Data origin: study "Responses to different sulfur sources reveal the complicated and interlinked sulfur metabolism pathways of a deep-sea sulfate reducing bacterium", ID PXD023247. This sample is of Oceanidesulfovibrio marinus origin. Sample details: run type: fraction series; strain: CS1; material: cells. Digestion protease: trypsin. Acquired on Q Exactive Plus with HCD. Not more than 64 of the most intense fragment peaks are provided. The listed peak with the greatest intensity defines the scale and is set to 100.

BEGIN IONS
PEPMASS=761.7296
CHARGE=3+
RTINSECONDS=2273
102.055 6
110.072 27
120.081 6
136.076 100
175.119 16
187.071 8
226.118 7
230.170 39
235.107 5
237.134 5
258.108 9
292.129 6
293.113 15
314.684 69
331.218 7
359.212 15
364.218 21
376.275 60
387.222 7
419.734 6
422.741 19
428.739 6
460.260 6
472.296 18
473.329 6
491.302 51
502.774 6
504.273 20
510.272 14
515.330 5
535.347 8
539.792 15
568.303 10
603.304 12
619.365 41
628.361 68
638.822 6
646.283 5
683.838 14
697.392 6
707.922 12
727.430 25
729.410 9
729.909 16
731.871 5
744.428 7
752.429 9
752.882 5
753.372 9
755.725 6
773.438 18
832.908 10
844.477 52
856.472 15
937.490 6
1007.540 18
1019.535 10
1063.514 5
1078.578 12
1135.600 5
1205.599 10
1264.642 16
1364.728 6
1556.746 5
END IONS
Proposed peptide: (+229.16)-EIFPGAYAGEYEVHDK(+229.16) (0.99)
Elemental formula: C100[13C]8H157N21[15N]2O31
Theoretical neutral mass: 2282.1625 Da
Error: +2.0 ppm
Share of listed intensity explained: 78%
Bonds covered: 14 of 15
Species: Oceanidesulfovibrio marinus
Neutral mass: 2282.167 Da
Residues the ladder does not order: P4-G5
Peaks accounted for:
102.06,E immonium
110.07,H immonium
120.08,F immonium
136.08,Y immonium
187.07,internal GE
226.12,internal PGA
230.17,tag ion
235.11,internal AY
237.13,internal VH
258.11,internal AGE
292.13,internal GAY
293.11,internal EY
314.68,y3++
331.22,a1
359.21,b1
364.22,y4++
376.28,y1
419.73,y5-H2O++
428.74,y5++
472.30,b2
491.30,y2
510.27,y6++
603.30,y8++
619.37,b3
628.36,y3
638.82,y9++
727.43,y4
755.73,precursor-H2O+++
773.44,b5
832.91,y13++
844.48,b6
856.47,y5
1007.54,b7
1019.54,y6
1078.58,b8
1135.60,b9
1205.60,y8
1264.64,b10
1556.75,b12